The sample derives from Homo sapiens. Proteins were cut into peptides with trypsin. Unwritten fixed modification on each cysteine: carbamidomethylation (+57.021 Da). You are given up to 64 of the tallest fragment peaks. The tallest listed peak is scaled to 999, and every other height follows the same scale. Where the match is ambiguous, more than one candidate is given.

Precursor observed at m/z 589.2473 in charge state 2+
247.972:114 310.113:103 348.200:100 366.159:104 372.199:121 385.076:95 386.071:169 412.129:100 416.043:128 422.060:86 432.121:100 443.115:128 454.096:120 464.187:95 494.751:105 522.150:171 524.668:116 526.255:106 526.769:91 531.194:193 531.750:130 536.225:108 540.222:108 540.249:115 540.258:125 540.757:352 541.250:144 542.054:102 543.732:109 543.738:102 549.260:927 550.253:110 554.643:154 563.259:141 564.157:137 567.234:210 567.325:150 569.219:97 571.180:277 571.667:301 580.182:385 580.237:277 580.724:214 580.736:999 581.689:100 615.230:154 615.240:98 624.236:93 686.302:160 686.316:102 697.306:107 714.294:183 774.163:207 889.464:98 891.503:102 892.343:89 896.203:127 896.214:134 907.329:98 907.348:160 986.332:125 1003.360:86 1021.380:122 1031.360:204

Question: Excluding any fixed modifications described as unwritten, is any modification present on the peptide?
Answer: The answer is yes: phosphorylation on Y4.

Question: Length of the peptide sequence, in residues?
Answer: The peptide is 8 residues long.

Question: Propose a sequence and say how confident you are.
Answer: RNTY(ph)VCER (0.99)

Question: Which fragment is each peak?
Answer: 464.187 = y3 +CER; 563.259 = y4 +V; 907.329 = y6 +TY(ph); 1021.380 = y7 +N; 372.199 = b3 +RNT; 615.230 = b4 +Y(ph); 714.294 = b5 +V; 1003.360 = b7 +CE; 986.332 = b7-NH3; 686.302 = a5; 540.258 = precursor-H3PO4²⁺; 580.237 = precursor-H2O²⁺; 580.736 = precursor-NH3²⁺

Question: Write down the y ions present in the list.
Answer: y3, y4, y6 and y7.